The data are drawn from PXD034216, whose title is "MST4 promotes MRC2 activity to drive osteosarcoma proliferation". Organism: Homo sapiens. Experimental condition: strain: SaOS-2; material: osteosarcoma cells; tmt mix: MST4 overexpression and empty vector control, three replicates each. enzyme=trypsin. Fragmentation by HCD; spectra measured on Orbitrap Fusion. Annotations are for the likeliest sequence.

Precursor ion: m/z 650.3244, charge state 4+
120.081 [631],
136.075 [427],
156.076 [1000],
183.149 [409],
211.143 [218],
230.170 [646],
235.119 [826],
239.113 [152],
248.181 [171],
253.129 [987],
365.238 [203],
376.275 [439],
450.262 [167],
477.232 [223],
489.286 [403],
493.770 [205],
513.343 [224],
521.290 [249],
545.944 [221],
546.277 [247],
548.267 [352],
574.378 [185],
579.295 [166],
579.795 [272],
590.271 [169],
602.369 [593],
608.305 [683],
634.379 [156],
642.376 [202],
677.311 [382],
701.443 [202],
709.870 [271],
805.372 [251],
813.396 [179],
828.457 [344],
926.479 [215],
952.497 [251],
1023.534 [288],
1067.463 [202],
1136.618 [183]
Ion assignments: 376.275 y1; 642.376 y3; 828.457 y4; 709.870 y9 2+; 477.232 b2; 548.267 b3; 677.311 b4; 805.372 b5; 1067.463 b7; 120.081 F immonium; 230.170 tag ion
Ranking:
  [TMT6plex]-C[Carbamidomethyl]SAEQFDLPQDHLWEHK[TMT6plex], high, 99%
Mods: a TMT 6/10/11-plex tag on the N-terminus, carbamidomethylation on C1 and a TMT 6/10/11-plex tag on K17
Error: -2.1 ppm
Cleavages seen: 9 of 16
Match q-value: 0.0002
From protein: Histidine protein methyltransferase 1 homolog (METTL18, O95568)
Position in protein: 48-64
Neutral mass: 2597.268 Da
Residues whose order the peaks leave open: C1-S2, F6-D7, P9-L13, E15-H16